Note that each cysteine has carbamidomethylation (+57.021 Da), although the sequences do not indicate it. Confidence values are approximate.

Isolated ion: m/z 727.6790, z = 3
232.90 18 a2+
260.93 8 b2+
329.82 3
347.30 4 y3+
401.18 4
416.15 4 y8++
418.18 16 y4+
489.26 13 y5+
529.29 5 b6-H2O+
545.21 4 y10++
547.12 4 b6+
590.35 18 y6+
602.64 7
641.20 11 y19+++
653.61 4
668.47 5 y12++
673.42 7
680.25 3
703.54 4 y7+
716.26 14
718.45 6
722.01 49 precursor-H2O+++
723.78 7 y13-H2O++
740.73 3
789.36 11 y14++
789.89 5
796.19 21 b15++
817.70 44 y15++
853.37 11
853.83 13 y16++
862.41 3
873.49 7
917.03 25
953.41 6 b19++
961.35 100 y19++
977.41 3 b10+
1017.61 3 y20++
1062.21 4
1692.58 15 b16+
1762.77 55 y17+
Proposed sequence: FISAGAGIEMDEEKLTAAATR
Assignment confidence: 0.99
Other possibilities: none found
Mods: none | Monoisotopic mass: 2180.0783 Da | Mass error: -28.9 ppm | Share of listed intensity explained: 81% | Cleavages seen: 16 of 20 | Species: Desulfobacula toluolica | Observed mass: 2180.015 Da | Residues whose order the peaks leave open: S3-A4, I8-E9, T20-R21

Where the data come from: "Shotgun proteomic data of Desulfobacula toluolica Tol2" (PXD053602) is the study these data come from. The sample originates from Desulfobacula toluolica Tol2. Protease used: trypsin. The peptides were measured on Bruker Daltonics amaZon series. Fragment m/z values are accurate only to about 0.5.